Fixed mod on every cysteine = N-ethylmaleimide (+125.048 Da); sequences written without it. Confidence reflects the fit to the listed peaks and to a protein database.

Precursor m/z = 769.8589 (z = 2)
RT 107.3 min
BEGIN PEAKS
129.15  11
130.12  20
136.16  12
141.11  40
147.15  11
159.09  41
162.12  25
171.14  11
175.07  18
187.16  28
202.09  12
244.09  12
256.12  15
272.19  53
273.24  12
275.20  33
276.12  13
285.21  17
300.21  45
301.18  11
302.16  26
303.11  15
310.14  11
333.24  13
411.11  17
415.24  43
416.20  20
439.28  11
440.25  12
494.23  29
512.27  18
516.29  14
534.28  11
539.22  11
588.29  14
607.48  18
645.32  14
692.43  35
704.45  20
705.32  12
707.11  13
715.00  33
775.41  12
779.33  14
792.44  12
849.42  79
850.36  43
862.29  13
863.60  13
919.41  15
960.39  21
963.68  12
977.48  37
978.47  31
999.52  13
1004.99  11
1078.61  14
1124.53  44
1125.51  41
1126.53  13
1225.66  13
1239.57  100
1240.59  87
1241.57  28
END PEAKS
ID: LWDFQGFECIR
Reliability: 0.99
Other possibilities: nothing close
Bonds covered: 8 of 10
Measured neutral mass: 1537.703 Da
Order not shown by the fragments: L1-W2, C9-I10
Fragment assignments:
175.07,y(1) +R
516.29,y(3) +CI
645.32,y(4) +E
792.44,y(5) +F
849.42,y(6) +G
977.48,y(7) +Q
1124.53,y(8) +F
1239.57,y(9) +D
300.21,b(2) +LW
415.24,b(3) +D
775.41,y(5)-17
272.19,a(2)
534.28,a(4)
159.09,immonium W
850.36,y(6)+i
1240.59,y(9)+i

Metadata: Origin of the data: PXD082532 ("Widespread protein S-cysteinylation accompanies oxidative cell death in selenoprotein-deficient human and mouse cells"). Species listed for the study: Homo sapiens and Mus musculus. Conditions of this sample: extract: in-gel tryptic digest. Protein cleavage by trypsin. Mass spectrometer: Orbitrap Fusion Lumos. Fragmentation method: HCD. Expect fragment mass errors of up to 0.5 m/z.